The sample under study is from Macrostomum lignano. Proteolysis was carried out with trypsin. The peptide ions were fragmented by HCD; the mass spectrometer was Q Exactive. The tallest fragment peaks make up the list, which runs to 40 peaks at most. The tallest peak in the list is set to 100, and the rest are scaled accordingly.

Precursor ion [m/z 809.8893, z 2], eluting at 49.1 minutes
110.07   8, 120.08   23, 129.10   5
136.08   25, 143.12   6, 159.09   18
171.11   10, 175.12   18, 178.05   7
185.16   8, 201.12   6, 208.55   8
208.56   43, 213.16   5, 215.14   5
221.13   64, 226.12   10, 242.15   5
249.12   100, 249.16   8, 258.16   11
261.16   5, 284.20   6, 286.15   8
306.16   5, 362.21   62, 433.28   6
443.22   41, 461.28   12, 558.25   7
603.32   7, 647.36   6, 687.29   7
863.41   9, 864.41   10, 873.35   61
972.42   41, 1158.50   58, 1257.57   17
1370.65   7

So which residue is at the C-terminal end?
R, arginine.

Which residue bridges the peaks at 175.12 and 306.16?
Gap of 131.04 observed, consistent with residue mass 131.04 for methionine (M).

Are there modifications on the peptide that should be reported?
No reportable modification.

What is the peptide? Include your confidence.
TFLVWVGEEDHMR (0.99)

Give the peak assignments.
mz,ion
175.12,y1+
306.16,y2+
443.22,y3+
558.25,y4+
687.29,y5+
873.35,y7+
972.42,y8+
1158.50,y9+
1257.57,y10+
1370.65,y11+
249.12,b2+
362.21,b3+
461.28,b4+
647.36,b5+
221.13,a2+
433.28,a4+
185.16,internal-LV-CO
213.16,internal-LV
258.16,internal-VW-CO
261.16,internal-FL
286.15,internal-VW
110.07,immonium H
120.08,immonium F
159.09,immonium W